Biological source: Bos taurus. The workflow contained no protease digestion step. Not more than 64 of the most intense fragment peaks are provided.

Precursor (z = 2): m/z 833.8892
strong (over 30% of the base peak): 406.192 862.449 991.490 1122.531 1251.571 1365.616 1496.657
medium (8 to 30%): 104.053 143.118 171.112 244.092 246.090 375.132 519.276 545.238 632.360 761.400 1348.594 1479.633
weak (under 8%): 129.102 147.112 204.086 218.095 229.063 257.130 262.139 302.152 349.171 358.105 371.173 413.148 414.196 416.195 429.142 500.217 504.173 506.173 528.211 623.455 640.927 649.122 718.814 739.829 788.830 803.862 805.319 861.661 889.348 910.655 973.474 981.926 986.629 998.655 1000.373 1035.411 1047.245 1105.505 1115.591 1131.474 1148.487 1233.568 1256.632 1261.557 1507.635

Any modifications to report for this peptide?
No modification to report.

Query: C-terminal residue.
Lysine, i.e. K.

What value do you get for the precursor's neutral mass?
1665.764 Da; that is (m/z − 1.00728) times 2.

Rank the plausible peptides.
AVMNEMETELIGSDK - 99%

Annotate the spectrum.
{"147.112": "y1", "262.139": "y2", "349.171": "y3", "406.192": "y4", "519.276": "y5", "632.360": "y6", "761.400": "y7", "862.449": "y8", "991.490": "y9", "1122.531": "y10", "1251.571": "y11", "1365.616": "y12", "1496.657": "y13", "171.112": "b2", "302.152": "b3", "416.195": "b4", "545.238": "b5", "805.319": "b7", "1035.411": "b9", "1148.487": "b10", "129.102": "y1-H2O", "973.474": "y9-H2O", "1105.505": "y10-NH3", "1233.568": "y11-H2O", "1348.594": "y12-NH3", "1479.633": "y13-NH3", "739.829": "y13-H2O++", "528.211": "b5-NH3", "889.348": "b8-NH3", "1131.474": "b10-NH3", "143.118": "a2", "218.095": "int(MN-CO)", "244.092": "int(NE)", "246.090": "int(MN)", "375.132": "int(MNE)", "504.173": "int(NEME)", "506.173": "int(MNEM)", "104.053": "M immonium"}

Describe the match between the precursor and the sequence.
The m/z calculates to 833.8868, so the error is +2.9 ppm.

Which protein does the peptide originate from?
Integrin subunit alpha 4 (ITGA4, F1MEF6), residues 349 to 363.